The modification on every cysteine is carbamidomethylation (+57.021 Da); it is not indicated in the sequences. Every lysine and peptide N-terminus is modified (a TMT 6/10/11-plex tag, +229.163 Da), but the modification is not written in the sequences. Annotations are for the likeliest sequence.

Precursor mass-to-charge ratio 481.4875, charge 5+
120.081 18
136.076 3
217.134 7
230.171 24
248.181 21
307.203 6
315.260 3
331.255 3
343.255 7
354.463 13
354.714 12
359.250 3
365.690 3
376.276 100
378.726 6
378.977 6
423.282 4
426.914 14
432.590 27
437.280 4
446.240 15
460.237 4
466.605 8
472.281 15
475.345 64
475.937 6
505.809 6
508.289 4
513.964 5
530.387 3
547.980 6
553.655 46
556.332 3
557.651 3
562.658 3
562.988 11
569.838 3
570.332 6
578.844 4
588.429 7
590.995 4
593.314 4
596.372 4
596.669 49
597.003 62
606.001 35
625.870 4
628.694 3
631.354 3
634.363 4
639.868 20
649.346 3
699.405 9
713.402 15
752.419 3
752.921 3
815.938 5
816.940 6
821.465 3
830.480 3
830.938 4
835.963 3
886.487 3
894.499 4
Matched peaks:
y1 +K: 376.276
y2 +V: 475.345
y3 +L: 588.429
b1 +I: 343.255
b3(2+) +NR: 307.203
b5(2+) +IF: 437.280
b6(2+) +H: 505.809
b7(2+) +E: 570.332
b8(3+) +R: 432.590
b10(3+) +FP: 513.964
b11(3+) +F: 562.988
b12(3+) +E: 606.001
y1-NH3: 359.250
b3-NH3: 596.372
b8-NH3(2+): 639.868
b9-NH3(2+): 713.402
a1: 315.260
Imm-F: 120.081
whole tag: 230.171
Proposed sequence: INRIFHERFPFELVK - 0.50 or INRIFHERFPFEIVK - 0.50
The I/L forms fit the peaks equally well.
Neutral mass: 2402.401 Da

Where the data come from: Organism: Mus musculus. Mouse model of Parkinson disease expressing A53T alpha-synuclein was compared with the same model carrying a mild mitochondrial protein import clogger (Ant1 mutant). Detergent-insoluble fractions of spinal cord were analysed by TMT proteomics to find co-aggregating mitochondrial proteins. Experimental condition: material: spinal cord, Triton X-100 insoluble fraction; extract: 0.5% Triton X-100 insoluble fraction. Digestion: trypsin. The mass spectrometer used for acquisition was Orbitrap Fusion Lumos.